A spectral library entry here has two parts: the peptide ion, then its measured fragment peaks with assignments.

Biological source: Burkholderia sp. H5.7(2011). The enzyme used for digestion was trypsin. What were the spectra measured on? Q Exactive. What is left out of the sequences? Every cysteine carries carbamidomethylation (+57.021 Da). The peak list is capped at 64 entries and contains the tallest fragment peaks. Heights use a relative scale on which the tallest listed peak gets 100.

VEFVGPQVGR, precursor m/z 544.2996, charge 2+
84.045 9 immonium E-18
84.081 5
86.097 34
101.071 5 immonium Q
102.055 6 immonium E
103.450 3
110.072 3
120.081 38 immonium F
127.086 3
129.102 13
136.076 12
143.118 3
147.113 4
169.098 3
175.119 13 y1
178.053 4
183.113 4
185.165 4
197.129 3
201.123 54 a2
209.027 10
209.048 5
219.113 3
219.149 29 FV-28 internal
229.118 100 b2
229.143 5
232.141 5 y2
247.143 4 FV internal
249.124 3
277.122 3
278.664 3 y5(2+)
279.164 5
303.678 3
307.175 4 y6(2+)
331.208 4 y3
376.187 21 b3
556.320 18 y5
557.323 25
613.232 4
613.341 78 y6
614.344 98
633.301 5
650.325 5
660.368 4
712.410 22 y7
713.416 43
714.410 10
761.404 5
777.344 3
859.472 12 y8
860.482 73
989.517 6
P(correct): 0.99

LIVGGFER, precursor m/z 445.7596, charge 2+
69.071 1
70.066 7
72.082 19 immonium V
84.045 2 immonium E-18
84.081 2
86.097 100 immonium L/I
102.055 2 immonium E
110.072 2
112.087 2 immonium R-17
115.087 1
120.081 5 immonium F
129.102 4 VG-28 internal
136.076 2
147.113 1
157.097 2 VG internal
157.134 6
158.093 2 y1-17
175.119 14 y1
185.129 5
185.165 4 IV-28 internal
197.128 2
199.181 80 a2
207.807 2
213.160 2 IV internal
214.119 1 VGG internal
227.176 28 b2
243.134 7
262.119 1 GGF internal
269.125 2
287.135 3 y2-17
304.163 1 y2
333.192 2
361.188 1 VGGF internal
391.161 2 GGFE internal
434.205 1 y3-17
491.228 1 y4-17
508.251 7 y4
548.244 3 y5-17
565.273 47 y5
646.333 1 y6-18
647.315 3 y6-17
663.352 1
664.342 97 y6
777.428 6 y7
P(correct): 0.99

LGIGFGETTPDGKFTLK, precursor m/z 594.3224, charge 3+
129.102 29 y1-18
130.086 15 y1-17
136.076 11
143.118 34 a2
147.113 24 y1
157.097 6
171.113 28 b2
175.120 12
177.102 19 GF-28 internal
185.092 9 PD-28 internal
187.071 17 GE internal
201.124 3
203.119 4
205.097 18 GF internal
213.088 7 PD internal
228.134 10 GIG internal
260.197 9 y2
262.119 10 GFG internal
270.108 9 PDG internal
273.160 9
288.120 7 GET internal
334.138 5 FGE internal
347.212 10
361.244 9 y3
363.167 7
371.156 9 TPDG internal
375.204 3 GIGF internal
391.161 7 GFGE internal
398.204 8 PDGK internal
453.258 22 y8(2+)
479.739 4
480.241 6
503.780 7 y9(2+)
508.313 11 y4
554.305 4 y10(2+)
557.236 7
575.243 8
588.294 9
646.333 3
647.339 22 y12(2+)
671.340 9
678.326 8
692.370 10
693.432 18 y6
720.878 11 y13(2+)
721.371 7
731.374 4
731.877 4
740.376 8 y14-18(2+)
749.382 43 y14(2+)
759.400 13
805.919 4 y15(2+)
808.461 12 y7
821.409 12
822.427 13
823.414 11
825.422 4 y16-18(2+)
834.435 15 y16(2+)
887.497 8 y8-18
905.508 100 y8
917.528 3
1006.557 23 y9
1107.601 24 y10
1293.656 17 y12
P(correct): 0.99

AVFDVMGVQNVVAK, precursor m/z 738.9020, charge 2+
110.072 7
120.081 72 immonium F
129.103 27 y1-18
130.086 11 y1-17
136.076 11
143.118 89 a2
147.113 22 y1
169.097 7
169.134 7
171.113 79 b2
175.119 11
196.145 10
197.129 15
199.182 7
200.140 7 y2-18
207.906 11
214.155 28
218.150 24 y2
225.160 8
228.134 7 VQ internal
235.108 9 FD-28 internal
248.161 11
263.103 37 FD internal
286.139 11
299.172 9
317.218 24 y3
318.181 10 b3
342.179 10 VQN internal
361.246 8
362.171 49 VFD internal
367.234 11
385.208 9
416.286 8 y4
433.207 63 b4
441.246 11 VQNV internal
471.225 7
481.240 8
490.288 11
498.266 14
504.282 15 a5
530.329 19 y5
532.281 17 b5
564.251 7
597.333 9
612.278 11
629.311 12
641.363 11 y6-17
643.347 7
658.389 27 y6
717.410 7
728.371 10
729.905 11 prec-18(2+)
730.401 14 prec-18(2+) iso1
757.459 16 y7
814.480 100 y8
857.457 7
945.520 90 y9
964.326 8
978.528 8
1044.592 20 y10
1065.557 22
1159.619 25 y11
1235.656 15
1306.677 17 y12
P(correct): 0.99